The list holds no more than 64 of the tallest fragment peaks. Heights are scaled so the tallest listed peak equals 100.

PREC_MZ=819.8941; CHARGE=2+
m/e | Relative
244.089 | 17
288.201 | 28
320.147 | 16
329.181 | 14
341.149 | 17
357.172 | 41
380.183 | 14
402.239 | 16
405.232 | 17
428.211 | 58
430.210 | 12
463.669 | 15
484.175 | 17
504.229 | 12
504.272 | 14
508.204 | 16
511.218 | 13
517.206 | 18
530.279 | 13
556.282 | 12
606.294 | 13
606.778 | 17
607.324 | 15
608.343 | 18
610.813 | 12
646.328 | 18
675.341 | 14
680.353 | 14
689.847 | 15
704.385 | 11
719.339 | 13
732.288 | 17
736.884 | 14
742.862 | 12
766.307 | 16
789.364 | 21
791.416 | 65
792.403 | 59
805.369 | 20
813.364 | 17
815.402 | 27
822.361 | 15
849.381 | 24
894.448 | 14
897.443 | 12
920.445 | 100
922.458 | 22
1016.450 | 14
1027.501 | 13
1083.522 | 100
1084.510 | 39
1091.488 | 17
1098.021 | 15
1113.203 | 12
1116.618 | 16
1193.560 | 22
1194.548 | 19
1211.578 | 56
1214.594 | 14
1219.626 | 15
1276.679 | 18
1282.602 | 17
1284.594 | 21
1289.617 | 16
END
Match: DQLAQYESGLMDLR
ID confidence: near certain
Other contenders: none close
Modified residues: none
Molecular formula: C69H111N19O25S
Precursor mass error: +1.1 ppm
Backbone bonds with an ion: 8 of 13
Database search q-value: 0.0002
Fragment ions: 244.089 b2 | 288.201 y2 | 329.181 a3 | 357.172 b3 | 428.211 b4 | 508.204 int QYES | 556.282 b5 | 606.294 y10++ | 689.847 y12-NH3++ | 704.385 y6 | 719.339 b6 | 791.416 y7 | 920.445 y8 | 1083.522 y9 | 1193.560 y10-H2O | 1194.548 y10-NH3 | 1211.578 y10 | 1282.602 y11

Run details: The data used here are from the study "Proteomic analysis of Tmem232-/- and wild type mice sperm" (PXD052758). Organism(s): Mus musculus. Sperm lysed in 8 M urea with protease inhibitors, sonicated, BCA-quantified, trypsin-digested, TMT-labelled; UPLC coupled to timsTOF Pro; MaxQuant search against UniProt mouse. Sample details: material: sperm from caudal epididymis; time: 8 weeks old; multiplexed genotypes: Tmem232 knockout and wild type. Digested with trypsin. MS used: timsTOF Pro. Fragments with a clear isotope pattern were recalculated as singly charged ions.